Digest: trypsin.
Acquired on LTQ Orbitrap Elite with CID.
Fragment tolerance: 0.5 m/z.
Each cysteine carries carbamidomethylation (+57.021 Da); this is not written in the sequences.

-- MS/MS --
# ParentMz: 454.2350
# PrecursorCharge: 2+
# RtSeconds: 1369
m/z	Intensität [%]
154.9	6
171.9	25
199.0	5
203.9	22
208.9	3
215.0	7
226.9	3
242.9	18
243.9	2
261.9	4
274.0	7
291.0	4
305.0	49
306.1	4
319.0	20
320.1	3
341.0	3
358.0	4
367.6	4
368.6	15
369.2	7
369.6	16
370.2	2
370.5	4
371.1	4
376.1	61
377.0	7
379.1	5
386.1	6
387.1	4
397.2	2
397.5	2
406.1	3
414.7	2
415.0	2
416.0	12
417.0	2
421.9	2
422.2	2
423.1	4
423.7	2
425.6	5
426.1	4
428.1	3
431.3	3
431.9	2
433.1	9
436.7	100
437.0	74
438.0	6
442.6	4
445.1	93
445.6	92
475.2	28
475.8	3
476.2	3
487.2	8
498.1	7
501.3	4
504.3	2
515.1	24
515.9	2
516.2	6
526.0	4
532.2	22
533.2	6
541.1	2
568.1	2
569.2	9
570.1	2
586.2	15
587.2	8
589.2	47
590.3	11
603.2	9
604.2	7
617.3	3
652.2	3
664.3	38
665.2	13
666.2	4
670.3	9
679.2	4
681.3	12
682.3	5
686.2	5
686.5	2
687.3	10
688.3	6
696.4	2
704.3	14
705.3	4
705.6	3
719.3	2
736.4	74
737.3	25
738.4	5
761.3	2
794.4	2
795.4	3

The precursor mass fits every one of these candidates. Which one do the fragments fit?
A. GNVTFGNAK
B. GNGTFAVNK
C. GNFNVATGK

C, GNFNVATGK. Tally of matched b and y ions: 6 for A, 7 for B and 15 for C.

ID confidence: very high, 99%
Assignments: b2-NH3 (154.9) | b2 (171.9) | y2 (203.9) | a3 (291.0) | y3 (305.0) | b3 (319.0) | y7 2+ (368.6) | y4 (376.1) | y4 isotope (377.0) | b4-H2O (415.0) | b4-NH3 (416.0) | b4-NH3 isotope (417.0) | b4 (433.1) | precursor-H2O 2+ (445.1) | y5 (475.2) | b5-NH3 (515.1) | b5 (532.2) | b5 isotope (533.2) | b6-NH3 (586.2) | y6 (589.2) | y6 isotope (590.3) | b6 (603.2) | b7-H2O (686.2) | b7-NH3 (687.3) | b7-NH3 isotope (688.3) | b7 (704.3) | b7 isotope (705.3) | y7-NH3 (719.3) | y7 (736.4) | y7 isotope (737.3) | b8 (761.3)